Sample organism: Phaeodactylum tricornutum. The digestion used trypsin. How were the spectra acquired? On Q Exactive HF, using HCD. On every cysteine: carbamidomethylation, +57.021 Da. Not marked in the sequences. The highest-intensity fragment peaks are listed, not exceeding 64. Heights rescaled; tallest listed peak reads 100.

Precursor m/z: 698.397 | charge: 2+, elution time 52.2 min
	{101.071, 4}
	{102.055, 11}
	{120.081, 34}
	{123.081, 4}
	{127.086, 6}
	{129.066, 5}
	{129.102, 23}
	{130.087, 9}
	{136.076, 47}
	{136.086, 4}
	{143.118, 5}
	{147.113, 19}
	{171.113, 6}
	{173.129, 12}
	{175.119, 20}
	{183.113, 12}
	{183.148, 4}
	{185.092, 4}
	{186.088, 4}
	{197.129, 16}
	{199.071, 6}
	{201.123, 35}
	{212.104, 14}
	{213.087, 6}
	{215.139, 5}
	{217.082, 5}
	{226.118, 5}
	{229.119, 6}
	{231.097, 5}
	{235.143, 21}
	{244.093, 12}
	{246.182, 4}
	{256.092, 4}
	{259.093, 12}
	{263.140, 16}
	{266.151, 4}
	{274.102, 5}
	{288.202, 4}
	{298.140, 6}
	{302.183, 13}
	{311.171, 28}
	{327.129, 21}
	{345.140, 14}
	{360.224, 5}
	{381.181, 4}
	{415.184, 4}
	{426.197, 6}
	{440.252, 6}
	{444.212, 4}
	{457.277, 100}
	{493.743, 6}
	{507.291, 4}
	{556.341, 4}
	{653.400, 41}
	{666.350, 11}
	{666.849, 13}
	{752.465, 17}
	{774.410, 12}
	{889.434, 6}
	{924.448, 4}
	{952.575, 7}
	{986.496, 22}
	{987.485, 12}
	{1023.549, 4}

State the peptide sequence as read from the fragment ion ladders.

With m/z 698.397 and charge 2+, the precursor has a neutral mass of 1394.779 Da.

For the y series, read from the C-terminus and start from water plus a proton (19.018):
y1 147.113: +128.095 = K
y2 246.182: +99.069 = V
y3 360.224: +114.042 = N
y4 457.277: +97.053 = P
y5 556.341: +99.064 = V
y6 653.400: +97.059 = P
y7 752.465: +99.065 = V
y9 952.575: +200.110 = a mass that would fit L/I + S, or T + V
Last y ion to MH+: 443.21 = an open gap

b series, N-terminal residue first, counted from a proton (1.007):
b ion 129.066: +128.059 = a mass that would fit Q, or A + G
b ion 244.093: +115.027 = D
b ion 345.140: +101.047 = T
b ion 444.212: +99.072 = V

Reading, N- to C-terminus: (128.059 Da)DTV(200.110 Da)VPVPNVK (unresolved stretches are given as masses).

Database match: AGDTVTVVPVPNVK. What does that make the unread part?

AG accounts for the 128.059 gap (calc. 128.059).
TV accounts for the 200.110 gap (calc. 200.116).
The whole peptide comes to 1394.777 Da, against 1394.779 measured.

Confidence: 0.99
Annotated peaks:
m/z 457.277: y4
m/z 653.400: y6
m/z 311.171: internal-VPN
m/z 129.102: y1-H2O
m/z 327.129: b4-H2O
m/z 147.113: y1
m/z 752.465: y7
m/z 345.140: b4
m/z 244.093: b3
m/z 130.087: y1-NH3
m/z 952.575: y9
m/z 426.197: b5-H2O
m/z 440.252: y4-NH3
m/z 274.102: internal-GDT
m/z 129.066: b2
m/z 360.224: y3
m/z 556.341: y5
m/z 246.182: y2
m/z 507.291: internal-PVPNV
m/z 101.071: a2
m/z 444.212: b5
m/z 256.092: internal-GDT-H2O